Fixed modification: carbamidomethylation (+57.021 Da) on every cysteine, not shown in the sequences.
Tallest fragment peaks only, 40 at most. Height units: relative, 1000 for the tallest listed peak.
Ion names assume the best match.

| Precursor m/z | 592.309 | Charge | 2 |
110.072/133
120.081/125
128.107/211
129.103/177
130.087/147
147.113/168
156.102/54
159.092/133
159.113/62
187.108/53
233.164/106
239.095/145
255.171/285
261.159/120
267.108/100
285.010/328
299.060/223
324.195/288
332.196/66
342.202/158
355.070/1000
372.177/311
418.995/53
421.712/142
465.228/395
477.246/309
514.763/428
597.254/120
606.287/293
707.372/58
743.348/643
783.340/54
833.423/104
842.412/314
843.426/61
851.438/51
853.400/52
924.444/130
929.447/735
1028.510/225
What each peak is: 110.072 (immonium H), 128.107 (a1), 129.103 (y1-H2O), 130.087 (y1-NH3), 147.113 (y1), 156.102 (b1), 159.092 (immonium W), 159.113 (int VS-CO), 187.108 (int VS), 255.171 (b2), 267.108 (int HE), 324.195 (b3-H2O), 342.202 (b3), 372.177 (y6++), 421.712 (y7++), 465.228 (y8++), 477.246 (y4), 514.763 (y9++), 606.287 (y5), 707.372 (b6), 743.348 (y6), 833.423 (b8-H2O), 842.412 (y7), 929.447 (y8), 1028.510 (y9)
Proposed sequence: (ac)-LVSVHESGWK (confidence 99%)
Explained intensity: 69% | Residues whose order the peaks leave open: S7-W9

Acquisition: The sample comes from Homo sapiens. Proteolytic enzyme: trypsin. The experiment used HCD for fragmentation.